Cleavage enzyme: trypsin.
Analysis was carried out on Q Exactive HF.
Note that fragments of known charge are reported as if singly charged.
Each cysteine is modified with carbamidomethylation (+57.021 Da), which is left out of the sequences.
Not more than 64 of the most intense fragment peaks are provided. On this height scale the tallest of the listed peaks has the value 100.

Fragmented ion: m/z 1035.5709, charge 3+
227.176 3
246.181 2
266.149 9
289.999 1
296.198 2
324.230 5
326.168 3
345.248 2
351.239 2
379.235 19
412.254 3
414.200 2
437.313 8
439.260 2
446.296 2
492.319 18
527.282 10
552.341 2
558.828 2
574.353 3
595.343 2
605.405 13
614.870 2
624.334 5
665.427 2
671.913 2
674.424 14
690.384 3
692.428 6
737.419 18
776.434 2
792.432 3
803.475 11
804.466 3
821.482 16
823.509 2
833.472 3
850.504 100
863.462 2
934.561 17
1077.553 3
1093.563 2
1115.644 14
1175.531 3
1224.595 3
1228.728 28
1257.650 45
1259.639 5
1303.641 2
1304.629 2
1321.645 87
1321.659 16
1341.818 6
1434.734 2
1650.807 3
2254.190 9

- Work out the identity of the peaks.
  {"y(2) +VK": 246.181, "y(3) +V": 345.248, "y(4) +T": 446.296, "y(5) +Q": 574.353, "y(7) +AM[+15.9949]": 792.432, "y(8) +A": 863.462, "y(10) +TE": 1093.563, "y(11) +M": 1224.595, "y(12) +P": 1321.645, "y(13) +L": 1434.734, "y(15) +SE": 1650.807, "b(2) +IL": 227.176, "b(4) +GQ": 412.254, "b(5) +D": 527.282, "b(6) +P": 624.334, "b(7) +L": 737.419, "b(8) +I": 850.504, "b(11) +PPA": 1115.644, "b(12) +L": 1228.728, "b(13) +L": 1341.818, "y(12)-CH4SO": 1257.650, "y(12)-H2O": 1303.641, "y(12)-NH3": 1304.629, "b(8)-NH3": 833.472, "int(PPA)": 266.149, "int(PLI)": 324.230, "int(IPPA)": 379.235, "int(LGQD)": 414.200, "int(PPALL)": 492.319, "int(PPALLI)": 605.405}

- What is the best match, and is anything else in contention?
  1. ILGQDPLIPPALLISELPMTEAAM[+15.9949]QTVVK 95%

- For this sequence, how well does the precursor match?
  theoretical_mz=1035.5710; error=-0.1 ppm.

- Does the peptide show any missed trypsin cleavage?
  There are none.

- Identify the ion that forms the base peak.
  What appears at m/z 850.504 is b(8), namely the first 8 residues (ILGQDPLI), charge 1+.

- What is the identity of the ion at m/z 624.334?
  m/z 624.334 represents b(6), namely the first 6 residues (ILGQDP), charge 1+.